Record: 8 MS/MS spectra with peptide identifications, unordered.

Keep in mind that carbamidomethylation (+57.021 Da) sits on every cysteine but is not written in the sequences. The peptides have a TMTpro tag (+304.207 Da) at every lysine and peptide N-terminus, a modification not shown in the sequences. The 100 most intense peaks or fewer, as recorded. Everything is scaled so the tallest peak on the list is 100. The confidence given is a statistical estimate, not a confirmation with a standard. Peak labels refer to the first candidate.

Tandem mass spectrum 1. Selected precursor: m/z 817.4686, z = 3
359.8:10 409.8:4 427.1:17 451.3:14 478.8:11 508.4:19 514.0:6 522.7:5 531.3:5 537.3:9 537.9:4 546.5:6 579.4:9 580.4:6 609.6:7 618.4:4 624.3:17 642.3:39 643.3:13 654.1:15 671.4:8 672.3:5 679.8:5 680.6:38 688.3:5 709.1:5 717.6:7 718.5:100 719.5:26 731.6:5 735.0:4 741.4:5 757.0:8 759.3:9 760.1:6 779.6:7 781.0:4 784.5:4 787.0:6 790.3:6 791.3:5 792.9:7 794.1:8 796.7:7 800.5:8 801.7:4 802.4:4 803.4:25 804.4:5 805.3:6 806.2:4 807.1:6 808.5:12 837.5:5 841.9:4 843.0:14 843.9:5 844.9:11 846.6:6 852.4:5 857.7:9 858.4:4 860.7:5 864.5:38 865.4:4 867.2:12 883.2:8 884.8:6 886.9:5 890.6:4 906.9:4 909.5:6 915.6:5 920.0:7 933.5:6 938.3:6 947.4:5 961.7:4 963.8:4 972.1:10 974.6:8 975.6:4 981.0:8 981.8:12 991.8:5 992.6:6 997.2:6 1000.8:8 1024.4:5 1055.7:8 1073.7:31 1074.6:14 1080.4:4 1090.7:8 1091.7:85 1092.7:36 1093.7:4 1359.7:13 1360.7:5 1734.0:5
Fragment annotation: 451.3 [y1+ +K], 508.4 [y2+ +G], 718.5 [y4+ +PI], 359.8 [y4++], 846.6 [y5+ +Q], 933.5 [y6+ +S], 1359.7 [y10+], 680.6 [y10++], 531.3 [b2+ +II], 618.4 [b3+ +S], 731.6 [b4+ +L], 992.6 [b7+ +SSS], 1091.7 [b8+ +V], 759.3 [b12++], 803.4 [b13++ +S], 867.2 [b14++ +Q], 972.1 [b16++ +PI], 671.4 [y10-H2O++], 800.5 [b5-H2O+], 974.6 [b7-H2O+], 1073.7 [b8-H2O+], 719.5 [y4+ isotope], 975.6 [b7-H2O+ isotope], 1074.6 [b8-H2O+ isotope], 1092.7 [b8+ isotope], 1360.7 [y10+ isotope]
Sequences that fit:
* IISLSSSVPEAESQPIGK (prob. 0.99)
From protein: Protein cordon-bleu (COBL, O75128)
Organism: Homo sapiens

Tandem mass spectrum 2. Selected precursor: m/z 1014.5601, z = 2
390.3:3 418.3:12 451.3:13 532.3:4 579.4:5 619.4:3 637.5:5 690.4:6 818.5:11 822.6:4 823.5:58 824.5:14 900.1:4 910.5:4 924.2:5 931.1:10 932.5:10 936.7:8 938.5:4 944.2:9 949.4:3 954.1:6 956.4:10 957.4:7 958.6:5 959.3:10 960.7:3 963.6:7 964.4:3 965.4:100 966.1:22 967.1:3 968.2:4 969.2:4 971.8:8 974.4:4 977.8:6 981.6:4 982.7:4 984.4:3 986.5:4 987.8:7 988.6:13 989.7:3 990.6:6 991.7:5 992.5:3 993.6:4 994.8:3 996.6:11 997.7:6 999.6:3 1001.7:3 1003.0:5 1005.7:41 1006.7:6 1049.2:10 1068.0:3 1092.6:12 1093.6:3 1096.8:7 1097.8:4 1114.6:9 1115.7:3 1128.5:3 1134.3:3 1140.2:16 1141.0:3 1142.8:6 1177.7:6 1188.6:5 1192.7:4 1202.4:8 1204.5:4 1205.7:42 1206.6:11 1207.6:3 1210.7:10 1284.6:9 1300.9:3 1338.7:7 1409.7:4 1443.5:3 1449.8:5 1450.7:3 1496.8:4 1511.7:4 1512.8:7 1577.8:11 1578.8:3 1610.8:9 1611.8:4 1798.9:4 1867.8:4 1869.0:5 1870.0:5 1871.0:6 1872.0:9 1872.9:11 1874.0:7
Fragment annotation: 451.3 [y1+ +K], 579.4 [y2+ +Q], 823.5 [y4+ +PF], 936.7 [y5+ +L], 1096.8 [y6+ +C], 1210.7 [y7+ +N], 1338.7 [y8+ +Q], 1409.7 [y9+ +A], 1496.8 [y10+ +S], 1610.8 [y11+ +N], 418.3 [b1+ +L], 532.3 [b2+ +N], 619.4 [b3+ +S], 690.4 [b4+ +A], 818.5 [b5+ +Q], 932.5 [b6+ +N], 1092.6 [b7+ +C], 1205.7 [b8+ +L], 1449.8 [b10+ +PF], 1577.8 [b11+ +Q], 1188.6 [b8-NH3+], 1284.6 [b9-H2O+], 390.3 [a1+], 1177.7 [a8+], 1005.7 [precursor-H2O++], 824.5 [y4+ isotope], 1093.6 [b7+ isotope], 1097.8 [y6+ isotope], 1206.6 [b8+ isotope], 1450.7 [b10+ isotope], 1578.8 [b11+ isotope], 1611.8 [y11+ isotope]
Sequences that fit:
* LNSAQNCLPFQK (prob. 0.99)
From protein: Phosphoinositide 3-kinase regulatory subunit 4 (PIK3R4, Q99570)
Organism: Homo sapiens

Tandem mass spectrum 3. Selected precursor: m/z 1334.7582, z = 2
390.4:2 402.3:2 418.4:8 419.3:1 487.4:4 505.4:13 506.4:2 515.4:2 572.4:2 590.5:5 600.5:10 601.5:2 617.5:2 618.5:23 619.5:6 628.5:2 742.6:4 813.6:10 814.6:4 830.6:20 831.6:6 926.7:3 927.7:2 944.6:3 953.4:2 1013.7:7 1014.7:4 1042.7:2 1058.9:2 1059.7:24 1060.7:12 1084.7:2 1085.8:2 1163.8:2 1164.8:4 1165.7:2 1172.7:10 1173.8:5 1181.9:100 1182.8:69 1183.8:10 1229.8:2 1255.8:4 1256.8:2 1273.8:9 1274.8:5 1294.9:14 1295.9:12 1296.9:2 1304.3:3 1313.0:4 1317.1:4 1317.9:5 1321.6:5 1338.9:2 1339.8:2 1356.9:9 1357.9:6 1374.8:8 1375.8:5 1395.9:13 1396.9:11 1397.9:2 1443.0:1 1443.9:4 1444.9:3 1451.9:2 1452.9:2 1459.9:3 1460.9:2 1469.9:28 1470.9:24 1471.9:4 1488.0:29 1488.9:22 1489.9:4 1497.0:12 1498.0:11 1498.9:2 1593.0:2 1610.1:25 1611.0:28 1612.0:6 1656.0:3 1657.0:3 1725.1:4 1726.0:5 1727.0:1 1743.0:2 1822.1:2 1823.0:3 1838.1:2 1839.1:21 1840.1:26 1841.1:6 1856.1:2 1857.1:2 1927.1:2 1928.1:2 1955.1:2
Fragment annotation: 402.3 [y3+ +NLR], 515.4 [y4+ +I], 628.5 [y5+ +L], 742.6 [y6+ +N], 813.6 [y7+ +A], 1013.7 [y9+ +SI], 1084.7 [y10+ +A], 1181.9 [y11+ +P], 1294.9 [y12+ +L], 1395.9 [y13+ +T], 1497.0 [y14+ +T], 1610.1 [y15+ +L], 1839.1 [y17+ +ND], 418.4 [b1+ +L], 505.4 [b2+ +S], 618.5 [b3+ +L], 830.6 [b5+ +PD], 944.6 [b6+ +N], 1059.7 [b7+ +D], 1172.7 [b8+ +L], 1273.8 [b9+ +T], 1374.8 [b10+ +T], 1488.0 [b11+ +L], 1656.0 [b13+ +PA], 1856.1 [b15+ +SI], 1163.8 [y11-H2O+], 1164.8 [y11-NH3+], 1593.0 [y15-NH3+], 1822.1 [y17-NH3+], 487.4 [b2-H2O+], 600.5 [b3-H2O+], 1042.7 [b7-NH3+], 1255.8 [b9-H2O+], 1356.9 [b10-H2O+], 1469.9 [b11-H2O+], 1838.1 [b15-H2O+], 390.4 [a1+], 590.5 [a3+], 1459.9 [a11+], 419.3 [b1+ isotope], 506.4 [b2+ isotope], 619.5 [b3+ isotope], 814.6 [y7+ isotope], 831.6 [b5+ isotope], 1014.7 [y9+ isotope], 1060.7 [b7+ isotope], 1085.8 [y10+ isotope], 1165.7 [y11-NH3+ isotope], 1173.8 [b8+ isotope], 1182.8 [y11+ isotope], 1274.8 [b9+ isotope], 1295.9 [y12+ isotope], 1375.8 [b10+ isotope], 1396.9 [y13+ isotope], 1488.9 [b11+ isotope], 1498.0 [y14+ isotope], 1611.0 [y15+ isotope], 1657.0 [b13+ isotope], 1823.0 [y17-NH3+ isotope], 1840.1 [y17+ isotope], 1857.1 [b15+ isotope]
Sequences that fit:
* LSLPDNDLTTLPASIANLINLR (prob. 0.99)
From protein: Erbin (ERBIN, Q96RT1)
Organism: Homo sapiens

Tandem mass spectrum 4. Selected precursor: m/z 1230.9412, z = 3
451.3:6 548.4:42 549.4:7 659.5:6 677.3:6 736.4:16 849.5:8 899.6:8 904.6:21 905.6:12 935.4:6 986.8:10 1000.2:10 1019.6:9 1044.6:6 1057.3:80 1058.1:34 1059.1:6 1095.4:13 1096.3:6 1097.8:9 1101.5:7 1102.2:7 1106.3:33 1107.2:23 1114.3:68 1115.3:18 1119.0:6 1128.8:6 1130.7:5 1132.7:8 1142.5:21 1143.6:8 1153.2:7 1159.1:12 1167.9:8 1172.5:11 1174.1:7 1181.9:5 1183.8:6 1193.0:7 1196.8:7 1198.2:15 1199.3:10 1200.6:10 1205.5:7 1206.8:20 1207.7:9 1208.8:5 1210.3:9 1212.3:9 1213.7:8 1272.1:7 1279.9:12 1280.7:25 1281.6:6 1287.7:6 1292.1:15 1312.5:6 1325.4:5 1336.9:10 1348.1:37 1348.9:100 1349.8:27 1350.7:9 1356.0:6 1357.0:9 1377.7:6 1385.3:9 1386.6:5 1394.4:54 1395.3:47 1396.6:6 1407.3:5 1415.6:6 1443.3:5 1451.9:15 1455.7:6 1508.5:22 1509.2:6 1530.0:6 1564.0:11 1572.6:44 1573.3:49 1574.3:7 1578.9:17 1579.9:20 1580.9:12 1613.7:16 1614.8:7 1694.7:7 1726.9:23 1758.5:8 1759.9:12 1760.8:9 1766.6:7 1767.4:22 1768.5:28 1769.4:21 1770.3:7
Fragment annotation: 451.3 [y1+ +K], 677.3 [y3+ +EP], 904.6 [y5+ +NL], 1019.6 [y6+ +D], 1132.7 [y7+ +L], 1578.9 [y11+], 1386.6 [y20++], 1508.5 [y23++ +SVG], 1455.7 [b12+], 1057.3 [b17++], 1206.8 [b20++ +GLE], 1336.9 [b22++ +FL], 1394.4 [b23++ +D], 1377.7 [y20-H2O++], 1385.3 [b23-H2O++], 548.4 [y2+ or b3+], 1279.9 [y8+ or b21++], 1572.6 [y25++ or b26++], 905.6 [y5+ isotope], 1579.9 [y11+ isotope]
Sequences that fit:
* GSVAGSVGCCSERQEEDGLEFLDNLEPK (prob. 0.90)
From protein: Desmocollin-2 (DSC2, Q02487)
Organism: Homo sapiens

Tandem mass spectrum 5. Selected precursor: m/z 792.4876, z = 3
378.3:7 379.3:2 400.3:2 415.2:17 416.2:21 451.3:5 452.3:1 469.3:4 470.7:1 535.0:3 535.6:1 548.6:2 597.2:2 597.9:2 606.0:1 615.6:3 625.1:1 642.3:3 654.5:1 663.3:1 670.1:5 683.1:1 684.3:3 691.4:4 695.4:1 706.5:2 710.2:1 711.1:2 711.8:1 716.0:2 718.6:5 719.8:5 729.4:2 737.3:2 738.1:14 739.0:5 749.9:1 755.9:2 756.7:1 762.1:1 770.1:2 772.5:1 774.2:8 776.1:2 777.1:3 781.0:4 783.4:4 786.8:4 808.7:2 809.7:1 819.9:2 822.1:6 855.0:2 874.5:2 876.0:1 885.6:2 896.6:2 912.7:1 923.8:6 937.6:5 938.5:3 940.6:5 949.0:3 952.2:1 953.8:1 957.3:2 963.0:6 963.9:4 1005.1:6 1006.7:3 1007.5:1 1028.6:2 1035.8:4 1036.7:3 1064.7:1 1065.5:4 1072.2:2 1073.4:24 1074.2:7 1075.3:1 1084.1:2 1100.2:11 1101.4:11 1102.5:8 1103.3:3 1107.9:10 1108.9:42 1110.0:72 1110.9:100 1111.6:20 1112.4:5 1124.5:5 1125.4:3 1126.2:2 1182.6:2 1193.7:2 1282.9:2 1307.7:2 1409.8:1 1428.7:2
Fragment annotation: 451.3 [y1+ +K], 940.6 [y3+ +GK], 691.4 [y7++], 937.6 [b3+ +KAE], 1065.5 [b5+ +GA], 1307.7 [b7+ +QN], 718.6 [b8++ +Q], 738.1 [b9-H2O++], 452.3 [y1+ isotope], 938.5 [b3+ isotope]
Sequences that fit:
* KAEGAQNQGKK (prob. 0.90)
From protein: Ribosome-binding protein 1 (RRBP1, Q9P2E9)
Organism: Homo sapiens

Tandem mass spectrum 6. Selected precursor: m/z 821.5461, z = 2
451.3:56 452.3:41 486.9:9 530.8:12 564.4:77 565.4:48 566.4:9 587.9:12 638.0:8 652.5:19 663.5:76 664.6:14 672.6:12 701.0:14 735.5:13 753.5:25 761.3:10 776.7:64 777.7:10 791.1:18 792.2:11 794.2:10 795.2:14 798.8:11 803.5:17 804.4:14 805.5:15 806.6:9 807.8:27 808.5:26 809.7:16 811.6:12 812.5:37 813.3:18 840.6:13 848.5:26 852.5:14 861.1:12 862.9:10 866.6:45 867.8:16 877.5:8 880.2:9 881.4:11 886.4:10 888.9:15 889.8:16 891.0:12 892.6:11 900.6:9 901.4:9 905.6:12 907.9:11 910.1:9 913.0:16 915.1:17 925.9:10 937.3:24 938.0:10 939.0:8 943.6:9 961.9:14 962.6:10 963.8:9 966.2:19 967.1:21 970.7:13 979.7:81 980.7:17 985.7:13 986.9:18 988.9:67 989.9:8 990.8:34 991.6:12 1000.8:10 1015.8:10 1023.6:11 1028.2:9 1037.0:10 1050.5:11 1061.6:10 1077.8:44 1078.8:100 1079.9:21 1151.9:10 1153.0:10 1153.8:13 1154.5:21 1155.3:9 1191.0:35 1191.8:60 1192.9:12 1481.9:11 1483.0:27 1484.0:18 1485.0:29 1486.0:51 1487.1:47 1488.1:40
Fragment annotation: 451.3 [y1+ +K], 564.4 [y2+ +L], 663.5 [y3+ +V], 776.7 [y4+ +I], 889.8 [y5+ +L], 990.8 [y6+ +T], 1077.8 [y7+ +S], 1191.0 [y8+ +L], 652.5 [b3+ +FLS], 753.5 [b4+ +T], 866.6 [b5+ +L], 979.7 [b6+ +I], 1078.8 [b7+ +V], 1191.8 [b8+ +L], 735.5 [b4-H2O+], 812.5 [precursor-H2O++], 664.6 [y3+ isotope], 777.7 [y4+ isotope], 867.8 [b5+ isotope], 980.7 [b6+ isotope], 991.6 [y6+ isotope], 1079.9 [b7+ isotope], 1192.9 [b8+ isotope]
Sequences that fit:
* FLSTLIVLK (prob. 0.99)
From protein: Coiled-coil domain-containing protein 138 (CCDC138, Q96M89)
Organism: Homo sapiens

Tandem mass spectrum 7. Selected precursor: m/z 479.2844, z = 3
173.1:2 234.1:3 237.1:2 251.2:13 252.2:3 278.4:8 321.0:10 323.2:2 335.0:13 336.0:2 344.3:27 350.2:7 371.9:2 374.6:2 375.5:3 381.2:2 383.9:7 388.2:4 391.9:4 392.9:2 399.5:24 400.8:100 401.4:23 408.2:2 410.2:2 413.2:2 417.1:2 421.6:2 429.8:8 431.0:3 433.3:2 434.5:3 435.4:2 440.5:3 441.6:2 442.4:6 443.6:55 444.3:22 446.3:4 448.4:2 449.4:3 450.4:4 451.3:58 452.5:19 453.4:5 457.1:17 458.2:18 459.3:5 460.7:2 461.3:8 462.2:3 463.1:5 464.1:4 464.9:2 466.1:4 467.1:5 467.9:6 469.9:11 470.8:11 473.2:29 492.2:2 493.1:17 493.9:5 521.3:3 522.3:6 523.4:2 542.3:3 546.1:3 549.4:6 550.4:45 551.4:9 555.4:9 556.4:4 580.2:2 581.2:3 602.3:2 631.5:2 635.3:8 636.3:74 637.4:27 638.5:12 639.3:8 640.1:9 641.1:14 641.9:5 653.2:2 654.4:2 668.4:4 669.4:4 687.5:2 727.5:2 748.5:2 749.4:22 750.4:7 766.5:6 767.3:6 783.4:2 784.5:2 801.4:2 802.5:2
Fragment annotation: 451.3 [y1+ +K], 550.4 [y2+ +V], 687.5 [y3+ +H], 344.3 [y3++], 400.8 [y4++ +I], 458.2 [y5++ +D], 521.3 [b2+ +SE], 636.3 [b3+ +D], 749.4 [b4+ +I], 443.6 [b5++ +H], 493.1 [b6++ or a2+], 452.5 [y1+ isotope], 551.4 [y2+ isotope], 637.4 [b3+ isotope], 750.4 [b4+ isotope]
Sequences that fit:
* SEDIHVK (prob. 0.98)
From protein: Intermembrane lipid transfer protein VPS13C (VPS13C, Q709C8)
Organism: Homo sapiens

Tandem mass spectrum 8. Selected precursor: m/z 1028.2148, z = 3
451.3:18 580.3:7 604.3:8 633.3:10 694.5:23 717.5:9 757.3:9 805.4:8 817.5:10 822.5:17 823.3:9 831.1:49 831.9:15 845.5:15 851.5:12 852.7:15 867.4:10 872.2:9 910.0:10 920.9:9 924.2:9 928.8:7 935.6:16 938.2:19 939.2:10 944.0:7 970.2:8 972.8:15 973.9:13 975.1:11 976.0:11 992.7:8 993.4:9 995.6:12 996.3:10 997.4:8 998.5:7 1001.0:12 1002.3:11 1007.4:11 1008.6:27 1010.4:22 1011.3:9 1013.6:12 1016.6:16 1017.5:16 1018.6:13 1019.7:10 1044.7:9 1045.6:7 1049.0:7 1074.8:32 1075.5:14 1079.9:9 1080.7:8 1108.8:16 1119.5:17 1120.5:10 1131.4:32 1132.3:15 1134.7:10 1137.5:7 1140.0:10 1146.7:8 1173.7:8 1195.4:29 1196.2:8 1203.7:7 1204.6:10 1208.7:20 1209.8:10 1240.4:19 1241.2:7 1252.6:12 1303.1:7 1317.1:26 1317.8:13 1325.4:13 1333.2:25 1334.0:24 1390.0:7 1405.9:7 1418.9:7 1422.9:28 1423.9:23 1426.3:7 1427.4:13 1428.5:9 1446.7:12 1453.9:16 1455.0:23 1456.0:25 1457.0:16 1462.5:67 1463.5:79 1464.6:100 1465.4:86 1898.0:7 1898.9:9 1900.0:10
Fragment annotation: 451.3 [y1+ +K], 580.3 [y2+ +E], 694.5 [y3+ +N], 822.5 [y4+ +Q], 935.6 [y5+ +L], 1208.7 [y7+ +CL], 1422.9 [y9+ +TI], 1119.5 [y17++], 1240.4 [y19++ +LQ], 1333.2 [y21++ +GE], 604.3 [b3+ +LGE], 717.5 [b4+ +L], 845.5 [b5+ +Q], 1173.7 [b9+], 831.1 [b13++], 938.2 [b15++ +TI], 1074.8 [b17++ +CL], 1131.4 [b18++ +L], 1195.4 [b19++ +Q], 1405.9 [y9-NH3+], 823.3 [y4+ isotope], 1209.8 [y7+ isotope], 1423.9 [y9+ isotope]
Sequences that fit:
* LGELQGEAASREDTICLLQNEK (prob. 0.99)
From protein: Golgin subfamily A member 3 (GOLGA3, Q08378)
Organism: Homo sapiens

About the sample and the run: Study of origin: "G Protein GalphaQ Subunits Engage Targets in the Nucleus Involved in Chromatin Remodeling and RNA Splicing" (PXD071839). The sample was taken from Homo sapiens. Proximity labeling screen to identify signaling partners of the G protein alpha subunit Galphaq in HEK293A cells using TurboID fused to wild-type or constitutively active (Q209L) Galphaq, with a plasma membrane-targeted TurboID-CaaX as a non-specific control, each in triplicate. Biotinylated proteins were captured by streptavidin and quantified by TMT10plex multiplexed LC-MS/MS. Conditions of this sample: strain: HEK293A; material: cells; extract: streptavidin pulldown of biotinylated proteins; multiplexed conditions: Galphaq(Q209L)-TurboID, Galphaq(wild type)-TurboID, TurboID-CaaX control. Cleaved with trypsin. For these measurements the instrument was Orbitrap Fusion and fragmentation was done by CID. Expect fragment mass errors of up to 0.5 m/z.